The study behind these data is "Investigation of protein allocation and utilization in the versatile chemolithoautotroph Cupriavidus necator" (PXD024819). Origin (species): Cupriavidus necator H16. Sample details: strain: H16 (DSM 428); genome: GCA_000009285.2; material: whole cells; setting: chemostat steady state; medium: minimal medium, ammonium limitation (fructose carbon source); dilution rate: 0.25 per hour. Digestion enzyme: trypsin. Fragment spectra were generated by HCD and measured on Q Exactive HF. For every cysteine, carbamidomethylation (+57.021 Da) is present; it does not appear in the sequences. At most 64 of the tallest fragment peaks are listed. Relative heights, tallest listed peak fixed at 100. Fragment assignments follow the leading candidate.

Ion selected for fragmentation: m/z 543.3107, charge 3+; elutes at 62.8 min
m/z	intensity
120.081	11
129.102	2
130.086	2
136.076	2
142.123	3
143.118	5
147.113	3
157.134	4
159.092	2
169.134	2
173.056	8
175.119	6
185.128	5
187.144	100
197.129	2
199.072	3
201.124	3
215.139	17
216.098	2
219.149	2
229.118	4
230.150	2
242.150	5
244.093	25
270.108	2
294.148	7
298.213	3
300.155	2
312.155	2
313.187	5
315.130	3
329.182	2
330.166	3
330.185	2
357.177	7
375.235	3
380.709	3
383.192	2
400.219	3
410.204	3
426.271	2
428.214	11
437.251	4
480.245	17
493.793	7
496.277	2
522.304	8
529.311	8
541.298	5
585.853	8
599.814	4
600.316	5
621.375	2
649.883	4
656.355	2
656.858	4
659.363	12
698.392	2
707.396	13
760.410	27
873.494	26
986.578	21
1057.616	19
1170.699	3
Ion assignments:
imm. F 120.081
internal AL-CO 157.134
internal DG 173.056
y1 175.119
internal AL 185.128
a2 187.144
b2-H2O 197.129
internal TV 201.124
b2 215.139
internal LD 229.118
internal GAL 242.150
internal DGA 244.093
internal LAL 298.213
b3-H2O 312.155
internal GALA 313.187
b3 330.166
y5++ 330.185
internal LDGA 357.177
y3 375.235
y6++ 380.709
y7++ 437.251
y8++ 493.793
y4 522.304
y9++ 529.311
y10++ 585.853
y11++ 621.375
y12++ 649.883
y5 659.363
y13-H2O++ 698.392
y13++ 707.396
y6 760.410
y7 873.494
y8 986.578
y9 1057.616
y10 1170.699
Matches:
1. TLDGALALLTHFTVR (99%)
Modified residues: none
Monoisotopic mass: 1626.9093 Da
Mass error: +0.6 ppm
Matched intensity: 79%
Bond coverage: 12 of 14
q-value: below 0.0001
Observed mass: 1626.910 Da
Order not fixed by the main ion series: T1-L2, T13-V14